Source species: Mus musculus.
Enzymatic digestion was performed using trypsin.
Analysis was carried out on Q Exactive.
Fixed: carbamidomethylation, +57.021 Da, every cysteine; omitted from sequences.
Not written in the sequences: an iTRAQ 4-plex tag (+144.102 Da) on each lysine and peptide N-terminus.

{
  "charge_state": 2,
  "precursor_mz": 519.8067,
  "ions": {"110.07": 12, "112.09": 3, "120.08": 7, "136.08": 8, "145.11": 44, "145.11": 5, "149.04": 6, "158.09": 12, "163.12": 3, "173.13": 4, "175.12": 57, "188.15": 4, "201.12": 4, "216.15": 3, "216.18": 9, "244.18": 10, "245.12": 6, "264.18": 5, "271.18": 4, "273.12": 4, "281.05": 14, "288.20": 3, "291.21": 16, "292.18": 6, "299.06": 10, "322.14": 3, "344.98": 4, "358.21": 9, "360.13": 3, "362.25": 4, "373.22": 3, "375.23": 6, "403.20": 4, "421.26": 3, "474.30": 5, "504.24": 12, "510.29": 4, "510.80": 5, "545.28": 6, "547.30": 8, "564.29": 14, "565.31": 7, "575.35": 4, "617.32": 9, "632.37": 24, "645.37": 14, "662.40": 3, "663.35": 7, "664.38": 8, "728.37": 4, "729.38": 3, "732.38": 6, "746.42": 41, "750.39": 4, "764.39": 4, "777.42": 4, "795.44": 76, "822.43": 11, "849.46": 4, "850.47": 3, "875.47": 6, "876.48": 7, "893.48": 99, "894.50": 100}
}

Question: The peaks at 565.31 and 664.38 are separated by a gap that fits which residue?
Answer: The interval measures 99.07 and matches valine (V), residue mass 99.07.

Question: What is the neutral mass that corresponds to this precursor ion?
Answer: The neutral mass is 1037.599 Da, from (m/z − 1.00728) × 2.

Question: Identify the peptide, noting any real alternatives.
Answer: VYGTVLSR
How sure: 99%

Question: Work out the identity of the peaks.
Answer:
mz,ion
795.44,y(7)
175.12,y(1)
145.11,cleaved tag
632.37,y(6)
158.09,y(1)-NH3
244.18,b(1)
358.21,y(3)-NH3
216.18,a(1)
664.38,b(5)
136.08,imm. Y
547.30,b(4)-H2O
565.31,b(4)
245.12,y(2)-NH3
375.23,y(3)
474.30,y(4)
510.80,precursor-H2O^2
777.42,y(7)-H2O
575.35,y(5)
112.09,imm. R-NH3
322.14,internal-YGT

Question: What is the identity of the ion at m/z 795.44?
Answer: m/z 795.44 is due to y(7), that is, the last 7 residues (YGTVLSR), charge 1+.

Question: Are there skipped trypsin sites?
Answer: None.

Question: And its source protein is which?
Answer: Alpha-aminoadipic semialdehyde synthase, mitochondrial (Aass, Q99K67), residues 260 to 267.

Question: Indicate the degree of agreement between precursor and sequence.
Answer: Referenced to the computed m/z of 519.8068, the error is -0.3 ppm.